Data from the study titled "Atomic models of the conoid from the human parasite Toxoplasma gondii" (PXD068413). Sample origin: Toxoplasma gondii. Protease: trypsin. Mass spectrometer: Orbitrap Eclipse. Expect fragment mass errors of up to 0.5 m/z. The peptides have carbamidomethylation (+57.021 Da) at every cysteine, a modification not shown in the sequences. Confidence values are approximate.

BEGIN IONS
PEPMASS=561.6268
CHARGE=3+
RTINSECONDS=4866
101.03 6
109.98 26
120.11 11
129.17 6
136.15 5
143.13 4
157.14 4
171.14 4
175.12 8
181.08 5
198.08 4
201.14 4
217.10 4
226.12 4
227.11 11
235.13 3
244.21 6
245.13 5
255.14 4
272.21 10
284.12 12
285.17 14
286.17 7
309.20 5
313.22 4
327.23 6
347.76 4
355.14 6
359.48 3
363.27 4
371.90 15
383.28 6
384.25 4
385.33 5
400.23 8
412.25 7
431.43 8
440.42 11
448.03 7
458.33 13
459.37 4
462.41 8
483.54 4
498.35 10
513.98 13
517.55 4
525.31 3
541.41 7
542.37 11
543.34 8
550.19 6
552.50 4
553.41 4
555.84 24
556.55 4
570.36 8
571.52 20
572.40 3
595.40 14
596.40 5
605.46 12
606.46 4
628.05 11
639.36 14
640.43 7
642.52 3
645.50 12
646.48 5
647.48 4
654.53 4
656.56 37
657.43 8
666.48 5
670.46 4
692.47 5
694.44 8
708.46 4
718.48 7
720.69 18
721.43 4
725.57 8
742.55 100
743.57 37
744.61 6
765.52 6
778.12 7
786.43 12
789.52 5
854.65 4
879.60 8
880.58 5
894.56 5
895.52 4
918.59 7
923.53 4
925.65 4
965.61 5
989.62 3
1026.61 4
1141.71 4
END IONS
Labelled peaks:
109.98: Imm-H
120.11: Imm-F
157.14: y1-H2O
175.12: y1
226.12: b2-H2O
227.11: b2-NH3
244.21: b2
272.21: y2
284.12: b3-NH3
355.14: b4-NH3
371.90: y6 2+
385.33: y3
440.42: y7 2+
462.41: b9-H2O 2+
498.35: y4
513.98: y8 2+
525.31: b6-NH3
542.37: b6
555.84: prec-H2O 3+
571.52: y9 2+
628.05: y10 2+
639.36: b7-H2O
640.43: b7-H2O iso1
645.50: y5
646.48: y5 iso1
656.56: y11 2+
720.69: y13 2+
725.57: y6-NH3
742.55: y6
743.57: y6 iso1
778.12: y14 2+
786.43: b8-H2O
879.60: y7
880.58: y7 iso1
1026.61: y8
1141.71: y9
Top candidate: QDGAGLDFHPFLLPR
Estimated confidence: high
Explained intensity: 59%
Backbone bonds with an ion: 13 of 14
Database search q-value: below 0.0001
Taxon: Toxoplasma gondii
Order not shown by the fragments: G3-A4